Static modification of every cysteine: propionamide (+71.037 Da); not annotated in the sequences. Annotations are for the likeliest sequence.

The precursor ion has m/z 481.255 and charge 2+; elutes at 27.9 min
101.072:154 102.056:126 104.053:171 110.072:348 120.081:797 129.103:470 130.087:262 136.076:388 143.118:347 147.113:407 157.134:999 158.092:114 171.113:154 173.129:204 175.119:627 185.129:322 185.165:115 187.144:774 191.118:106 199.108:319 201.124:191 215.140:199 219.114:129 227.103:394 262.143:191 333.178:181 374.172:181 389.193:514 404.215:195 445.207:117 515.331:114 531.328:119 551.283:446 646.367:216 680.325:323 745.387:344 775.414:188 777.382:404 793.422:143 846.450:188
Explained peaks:
102.056,immonium E
120.081,immonium F
129.103,y1-H2O
130.087,y1-NH3
147.113,y1
157.134,a2
185.129,b2
191.118,internal FA-CO
199.108,internal PE-CO
219.114,internal FA
227.103,internal PE
262.143,y2
333.178,y3
374.172,internal PEF
389.193,y7++
404.215,y4
445.207,internal PEFA
551.283,y5
680.325,y6
777.382,y7
Leading candidate: ALPEFAADK
Conf.: 0.99
PTMs: none
Chemical formula: C44H68N10O14
Backbone bonds with an ion: 7 of 8
Observed mass: 960.495 Da
Order taken from the database: A1-L2

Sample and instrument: Proteins were cut into peptides with trypsin. The spectra were recorded on Q Exactive.